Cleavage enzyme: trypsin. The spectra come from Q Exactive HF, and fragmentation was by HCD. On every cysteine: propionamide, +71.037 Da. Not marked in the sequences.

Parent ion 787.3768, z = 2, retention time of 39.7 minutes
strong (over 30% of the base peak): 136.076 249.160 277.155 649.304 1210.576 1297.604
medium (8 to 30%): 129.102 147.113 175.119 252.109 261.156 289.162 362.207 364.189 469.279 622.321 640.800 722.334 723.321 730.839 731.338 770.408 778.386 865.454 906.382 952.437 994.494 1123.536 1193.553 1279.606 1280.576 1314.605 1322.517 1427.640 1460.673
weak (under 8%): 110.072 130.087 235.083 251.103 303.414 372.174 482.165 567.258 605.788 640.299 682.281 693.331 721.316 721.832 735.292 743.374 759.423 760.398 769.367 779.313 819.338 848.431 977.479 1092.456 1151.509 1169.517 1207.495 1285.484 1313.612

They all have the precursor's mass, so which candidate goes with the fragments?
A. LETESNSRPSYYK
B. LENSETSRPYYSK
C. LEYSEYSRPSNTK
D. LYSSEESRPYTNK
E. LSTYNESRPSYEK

The answer is D. Matched b and y ions: 4 for A, 4 for B, 5 for C, 18 for D and 4 for E.

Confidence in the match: firm
Ion assignments:
y1: 147.113
y2: 261.156
y3: 362.207
y5: 622.321
y7: 865.454
y8: 994.494
y9: 1123.536
y10: 1210.576
y10^2+: 605.788
y11: 1297.604
y11^2+: 649.304
y12: 1460.673
y12^2+: 730.839
b2: 277.155
b3: 364.189
b8: 952.437
b11: 1313.612
b12: 1427.640
y1-H2O: 129.102
y1-NH3: 130.087
y6-H2O: 760.398
y7-NH3: 848.431
y8-NH3: 977.479
y10-NH3: 1193.553
y11-H2O: 1279.606
y11-NH3: 1280.576
y11-H2O^2+: 640.299
y11-NH3^2+: 640.800
y12-H2O^2+: 721.832
y12-NH3^2+: 722.334
a2: 249.160
precursor-H2O^2+: 778.386
int. YS: 251.103
immonium Y: 136.076
y12^2+ isotope: 731.338
b11 isotope: 1314.605